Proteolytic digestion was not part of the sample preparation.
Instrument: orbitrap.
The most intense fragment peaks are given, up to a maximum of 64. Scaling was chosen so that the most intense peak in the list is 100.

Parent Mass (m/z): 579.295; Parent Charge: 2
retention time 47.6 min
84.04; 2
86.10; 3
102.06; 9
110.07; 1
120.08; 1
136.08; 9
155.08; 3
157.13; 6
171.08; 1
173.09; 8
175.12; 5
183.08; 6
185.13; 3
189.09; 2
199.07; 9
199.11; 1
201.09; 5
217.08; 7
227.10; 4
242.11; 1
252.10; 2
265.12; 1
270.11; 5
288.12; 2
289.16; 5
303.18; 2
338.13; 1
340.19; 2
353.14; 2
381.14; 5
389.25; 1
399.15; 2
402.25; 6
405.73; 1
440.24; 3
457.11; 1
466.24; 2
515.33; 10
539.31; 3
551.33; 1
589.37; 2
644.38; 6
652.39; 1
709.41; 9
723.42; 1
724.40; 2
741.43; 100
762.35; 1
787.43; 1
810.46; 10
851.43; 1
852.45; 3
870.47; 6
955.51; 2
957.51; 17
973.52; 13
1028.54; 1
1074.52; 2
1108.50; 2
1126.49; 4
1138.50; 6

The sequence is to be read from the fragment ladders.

The precursor's neutral mass is 1156.575 Da, given m/z 579.295 and charge 2+.

y fragments, read from the C-terminus, starting with one water and one proton (19.018):
y1 175.12: +156.10 = R
y2 289.16: +114.04 = N
y3 402.25: +113.09 = L/I
y4 515.33: +113.08 = L/I
y5 644.38: +129.05 = E
y6 741.43: +97.05 = P
y7 870.47: +129.04 = E
y8 957.51: +87.04 = S
y9 1028.54: +71.03 = A
Subtract the last y ion from the whole peptide (MH+): 129.04 = E

From a start of one proton (1.007), the b ions read from the N-terminal end:
b2 201.09: +200.08 = a gap, perhaps A + E
b3 288.12: +87.03 = S

EASEPELLNR, calculated mass 1156.572 Da, is the peptide that was matched. Note that the steps do not separate L from I.

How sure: 99%
Explained peaks: 741.43 is y6, 957.51 is y8, 515.33 is y4, 102.06 is a1, 199.07 is int. SE-H2O, 173.09 is a2, 217.08 is int. SE, 644.38 is y5, 402.25 is y3, 870.47 is y7, 183.08 is b2-H2O, 201.09 is b2, 270.11 is b3-H2O, 175.12 is y1, 289.16 is y2, 227.10 is int. EP, 86.10 is imm. L/I, 84.04 is imm. E-H2O, 288.12 is b3, 399.15 is b4-H2O, 724.40 is y6-NH3, 340.19 is int. PEL, 189.09 is int. SE-CO, 723.42 is y6-H2O, 1028.54 is y9
Another precursor seems to contribute: ALYTGLVHQR [z=2] - 185.13 is b2, 303.18 is y2, 440.24 is y3, 539.31 is y4, 652.39 is y5, 709.41 is y6, 810.46 is y7, 973.52 is y8